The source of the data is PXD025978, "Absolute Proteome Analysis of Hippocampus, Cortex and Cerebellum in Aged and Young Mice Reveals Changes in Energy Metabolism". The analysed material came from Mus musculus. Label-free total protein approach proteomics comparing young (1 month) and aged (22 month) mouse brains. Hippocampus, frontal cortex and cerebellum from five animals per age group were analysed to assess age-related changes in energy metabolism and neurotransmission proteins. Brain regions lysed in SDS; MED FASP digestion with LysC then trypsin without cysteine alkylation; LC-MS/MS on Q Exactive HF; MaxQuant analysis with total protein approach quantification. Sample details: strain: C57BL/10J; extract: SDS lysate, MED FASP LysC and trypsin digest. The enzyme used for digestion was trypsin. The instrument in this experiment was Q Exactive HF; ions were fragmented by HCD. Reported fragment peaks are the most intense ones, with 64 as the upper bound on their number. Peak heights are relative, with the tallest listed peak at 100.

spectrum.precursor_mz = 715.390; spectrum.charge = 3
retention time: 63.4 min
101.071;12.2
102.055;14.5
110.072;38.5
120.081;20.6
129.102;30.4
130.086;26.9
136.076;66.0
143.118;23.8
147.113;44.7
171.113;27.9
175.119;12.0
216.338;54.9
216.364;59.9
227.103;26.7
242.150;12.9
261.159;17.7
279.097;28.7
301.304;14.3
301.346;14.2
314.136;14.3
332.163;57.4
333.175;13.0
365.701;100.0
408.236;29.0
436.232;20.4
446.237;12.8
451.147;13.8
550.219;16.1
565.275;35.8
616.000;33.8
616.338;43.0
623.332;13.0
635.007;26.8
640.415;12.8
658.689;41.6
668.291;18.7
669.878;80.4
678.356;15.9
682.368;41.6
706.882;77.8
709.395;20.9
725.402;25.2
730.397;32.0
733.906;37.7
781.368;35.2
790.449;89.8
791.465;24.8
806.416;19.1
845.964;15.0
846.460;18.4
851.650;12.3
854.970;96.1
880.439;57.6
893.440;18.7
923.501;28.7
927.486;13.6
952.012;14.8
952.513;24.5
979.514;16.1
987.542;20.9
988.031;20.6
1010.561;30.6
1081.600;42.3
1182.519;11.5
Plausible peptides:
1. VAAGHELQPLAIVDQRPSSR (99%)
PTMs: none
Share of listed intensity explained: 49%
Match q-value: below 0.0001
Source protein: Gap junction alpha-1 protein (Gja1, P23242)
Location: 347-366
Species: Mus musculus
Order not shown by the fragments: P9-D14, Q15-R16, P17-S19
Explained peaks:
101.071  Imm-Q
102.055  Imm-E
110.072  Imm-H
143.118  a2
171.113  b2
175.119  y1
242.150  b3
365.701  y6^2
408.236  a5
436.232  b5
446.237  y4
565.275  b6
635.007  y17^3
658.689  y18^3
669.878  y12^2
678.356  b7
682.368  y19^3
709.395  prec-18^3
725.402  y13-17^2
730.397  y6
733.906  y13^2
790.449  y14^2
806.416  b8
845.964  y15-18^2
846.460  y15-17^2
854.970  y15^2
923.501  y16^2
952.012  y17^2
952.513  y17^2 iso1
Further peaks fit a co-eluting peptide: GDYDVVINDYEK (2+, m/z 715.33): y1 147.113, b4 451.147, b5 550.219, y5 668.291, y6 781.368, y7 880.439, y8 979.514